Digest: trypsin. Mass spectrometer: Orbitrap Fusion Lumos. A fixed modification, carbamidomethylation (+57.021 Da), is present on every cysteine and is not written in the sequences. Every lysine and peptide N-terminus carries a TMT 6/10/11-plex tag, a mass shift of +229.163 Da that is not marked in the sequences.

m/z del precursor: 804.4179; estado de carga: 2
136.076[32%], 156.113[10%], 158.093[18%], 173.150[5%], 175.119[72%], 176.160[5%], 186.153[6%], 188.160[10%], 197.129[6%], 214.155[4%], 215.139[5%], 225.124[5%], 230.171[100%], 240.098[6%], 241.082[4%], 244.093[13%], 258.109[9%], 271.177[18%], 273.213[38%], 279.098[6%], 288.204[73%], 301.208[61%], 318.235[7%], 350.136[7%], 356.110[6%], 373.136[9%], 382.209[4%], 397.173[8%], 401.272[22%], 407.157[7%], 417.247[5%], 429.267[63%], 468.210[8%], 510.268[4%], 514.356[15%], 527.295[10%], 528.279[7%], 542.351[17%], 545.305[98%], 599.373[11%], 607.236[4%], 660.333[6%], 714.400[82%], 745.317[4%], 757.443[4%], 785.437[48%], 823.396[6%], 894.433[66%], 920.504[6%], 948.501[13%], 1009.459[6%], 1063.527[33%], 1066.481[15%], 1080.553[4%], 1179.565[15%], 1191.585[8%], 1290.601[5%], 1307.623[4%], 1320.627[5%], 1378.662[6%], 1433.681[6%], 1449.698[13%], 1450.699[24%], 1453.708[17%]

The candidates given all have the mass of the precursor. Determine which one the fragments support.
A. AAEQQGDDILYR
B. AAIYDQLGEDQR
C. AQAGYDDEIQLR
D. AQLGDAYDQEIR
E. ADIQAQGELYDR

Select D (AQLGDAYDQEIR). The counts of b and y ions that match are 3 for A, 3 for B, 7 for C, 21 for D and 3 for E.

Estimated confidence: 99%
Fragment annotation:
immonium Y	136.076
y1-NH3	158.093
y1	175.119
tag ion	230.171
int. QE-H2O	240.098
int. DQ	244.093
int. QE	258.109
y2-NH3	271.177
a1	273.213
int. YD	279.098
y2	288.204
b1	301.208
int. DAY	350.136
int. DQE	373.136
a2	401.272
int. YDQ	407.157
y3	417.247
b2	429.267
a3	514.356
y4-H2O	527.295
y4-NH3	528.279
b3	542.351
y4	545.305
b4	599.373
y5	660.333
b5	714.400
a6	757.443
b6	785.437
y6	823.396
y7	894.433
a7	920.504
b7	948.501
y8	1009.459
b8	1063.527
y9	1066.481
y10	1179.565
b9	1191.585
y11-NH3	1290.601
y11	1307.623
b10	1320.627